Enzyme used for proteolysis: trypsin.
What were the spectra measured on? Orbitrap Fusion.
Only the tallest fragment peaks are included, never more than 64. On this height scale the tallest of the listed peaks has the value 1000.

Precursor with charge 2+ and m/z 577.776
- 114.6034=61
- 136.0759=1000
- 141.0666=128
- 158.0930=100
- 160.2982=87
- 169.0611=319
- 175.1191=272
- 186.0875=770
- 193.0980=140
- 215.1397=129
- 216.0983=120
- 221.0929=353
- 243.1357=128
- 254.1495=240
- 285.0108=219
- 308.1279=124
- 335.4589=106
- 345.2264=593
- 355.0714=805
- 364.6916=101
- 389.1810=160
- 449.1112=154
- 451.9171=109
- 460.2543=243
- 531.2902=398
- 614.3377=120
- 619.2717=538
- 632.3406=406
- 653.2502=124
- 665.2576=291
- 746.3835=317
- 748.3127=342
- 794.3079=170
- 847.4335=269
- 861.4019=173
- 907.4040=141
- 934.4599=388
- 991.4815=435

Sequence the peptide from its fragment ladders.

Taking the precursor at m/z 577.776 with its charge of 2+, we get a neutral mass of 1153.537 Da.

y ladder, read from the C-terminal end, beginning with water plus a proton (19.018):
y1 175.1191: +156.1013 = R
y3 345.2264: +170.1073 = tentatively A + V, or G + L/I, order unknown
y4 460.2543: +115.0279 = D
y5 531.2902: +71.0359 = A
y6 632.3406: +101.0504 = T
y7 746.3835: +114.0429 = N
y8 847.4335: +101.0500 = T
y9 934.4599: +87.0264 = S
y10 991.4815: +57.0216 = G
The last y ion falls 163.06 short of MH+, which corresponds to Y

b-ion ladder, read starting at the N-terminus, from a single proton (1.007):
b2 221.0929: +220.0856 = tentatively G + Y, order unknown
b3 308.1279: +87.0350 = S

These singly charged ions give only part of the sequence: YGSTNTAD[170.1073 Da]R.

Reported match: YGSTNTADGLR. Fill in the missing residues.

GL weighs 170.106, for the gap of 170.1073.
Whole peptide: calculated 1153.536 Da, measured 1153.537.

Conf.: 0.99
Matched peaks: 175.1191 [y1+], 345.2264 [y3+], 460.2543 [y4+], 531.2902 [y5+], 632.3406 [y6+], 746.3835 [y7+], 847.4335 [y8+], 934.4599 [y9+], 991.4815 [y10+], 221.0929 [b2+], 308.1279 [b3+], 158.0930 [y1-NH3+], 614.3377 [y6-H2O+], 364.6916 [y7-H2O++], 193.0980 [a2+], 216.0983 [int TN], 136.0759 [immonium Y]